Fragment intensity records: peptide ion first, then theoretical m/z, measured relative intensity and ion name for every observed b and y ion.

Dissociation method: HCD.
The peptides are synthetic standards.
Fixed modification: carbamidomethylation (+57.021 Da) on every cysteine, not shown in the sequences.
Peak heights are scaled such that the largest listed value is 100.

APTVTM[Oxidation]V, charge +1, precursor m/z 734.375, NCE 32
663.338  27 [y6]
617.296  23 [b6]
566.285  4 [y5]
470.261  45 [b5]
465.238  15 [y4]
369.213  46 [b4]
366.169  100 [y3]
270.145  74 [b3]
265.122  49 [y2]
169.097  26 [b2]

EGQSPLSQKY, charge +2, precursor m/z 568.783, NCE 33
822.436  43 [y7]
735.404  100 [y6]
638.351  14 [y5]
525.267  57 [y4]
438.235  9 [y3]
402.162  7 [b4]
368.205  24 [y6(2+)]
315.130  15 [b3]
310.176  47 [y2]
187.071  6 [b2]
182.081  38 [y1]

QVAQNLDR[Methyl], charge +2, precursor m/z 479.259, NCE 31
829.453  8 [y7]
730.384  100 [y6]
659.347  23 [y5]
531.289  43 [y4]
427.230  1 [b4]
417.246  16 [y3]
330.177  2 [y5(2+)]
304.162  12 [y2]
299.171  8 [b3]
228.134  10 [b2]
189.135  33 [y1]

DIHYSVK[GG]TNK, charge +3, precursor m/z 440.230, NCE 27
957.479  1 [b7]
953.505  3 [y7]
790.442  6 [y6]
715.341  16 [b6]
703.410  5 [y5]
616.273  70 [b5]
604.341  59 [y4]
602.328  2 [y9(2+)]
586.788  1 [b9(2+)]
545.786  42 [y8(2+)]
529.767  5 [b8(2+)]
529.241  33 [b4]
479.243  8 [b7(2+)]
477.256  4 [y7(2+)]
395.725  2 [y6(2+)]
366.177  62 [b3]
362.203  100 [y3]
352.208  4 [y5(2+)]
308.640  7 [b5(2+)]
302.674  14 [y4(2+)]
261.156  30 [y2]
229.118  10 [b2]
147.113  21 [y1]

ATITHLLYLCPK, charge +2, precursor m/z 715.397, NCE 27
1257.702  8 [y10]
1186.629  26 [b10]
1144.618  45 [y9]
1043.571  59 [y8]
1026.598  29 [b9]
913.514  31 [b8]
906.512  83 [y7]
793.428  88 [y6]
750.451  36 [b7]
680.344  58 [y5]
679.879  20 [y11(2+)]
637.367  58 [b6]
629.355  37 [y10(2+)]
572.813  71 [y9(2+)]
524.283  32 [b5]
522.289  69 [y8(2+)]
517.280  23 [y4]
404.196  56 [y3]
387.224  18 [b4]
286.176  4 [b3]
244.166  100 [y2]
173.092  11 [b2]
147.113  9 [y1]

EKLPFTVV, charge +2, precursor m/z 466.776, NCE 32
815.466  19 [b7]
716.398  61 [b6]
675.408  4 [y6]
615.350  37 [b5]
562.324  8 [y5]
468.282  7 [b4]
371.229  42 [b3]
358.703  2 [b6(2+)]
318.202  2 [y3]
258.145  16 [b2]
217.155  55 [y2]
118.086  100 [y1]

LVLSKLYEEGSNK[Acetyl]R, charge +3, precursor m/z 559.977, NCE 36
1352.680  4 [y11]
1265.648  4 [y10]
1137.553  57 [y9]
1024.469  100 [y8]
861.406  47 [y7]
782.920  3 [y13(2+)]
733.386  18 [y12(2+)]
732.363  40 [y6]
676.844  13 [y11(2+)]
633.328  17 [y10(2+)]
603.321  48 [y5]
569.280  1 [y9(2+)]
546.299  10 [y4]
541.371  3 [b5]
459.267  8 [y3]
345.224  5 [y2]
213.160  29 [b2]
175.119  11 [y1]

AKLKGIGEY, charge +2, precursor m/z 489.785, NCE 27
907.525  2 [y8]
797.488  64 [b8]
779.430  100 [y7]
668.445  12 [b7]
666.346  24 [y6]
611.424  19 [b6]
538.251  8 [y5]
498.340  3 [b5]
454.266  23 [y8(2+)]
441.318  9 [b4]
399.248  25 [b8(2+)]
368.145  7 [y3]
313.223  9 [b3]
311.124  3 [y2]
200.139  31 [b2]
182.081  72 [y1]

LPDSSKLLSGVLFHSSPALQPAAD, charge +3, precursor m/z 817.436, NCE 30
1668.896  1 [b16]
1494.832  1 [b14]
1357.773  2 [b13]
1210.704  3 [b12]
1097.620  5 [b11]
1039.568  53 [b20(2+)]
998.552  2 [b10]
976.036  34 [y19(2+)]
975.538  30 [b19(2+)]
941.530  2 [b9]
918.996  40 [b18(2+)]
854.498  6 [b8]
834.951  10 [b16(2+)]
791.435  5 [b15(2+)]
747.919  3 [b14(2+)]
741.414  8 [b7]
628.330  6 [b6]
501.230  4 [y5]
500.235  2 [b5]
413.203  2 [b4]
373.172  100 [y4]
326.171  3 [b3]
276.119  7 [y3]
211.144  3 [b2]
205.082  11 [y2]
134.045  4 [y1]

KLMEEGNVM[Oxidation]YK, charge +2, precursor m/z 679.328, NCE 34
1229.554  37 [y10]
1116.470  100 [y9]
1048.480  19 [b9]
985.430  47 [y8]
901.445  44 [b8]
856.387  41 [y7]
802.376  37 [b7]
727.344  37 [y6]
688.333  6 [b6]
670.323  16 [y5]
631.312  9 [b5]
556.280  16 [y4]
502.269  6 [b4]
457.212  62 [y3]
401.692  6 [b7(2+)]
373.227  19 [b3]
310.176  66 [y2]
242.186  31 [b2]
147.113  56 [y1]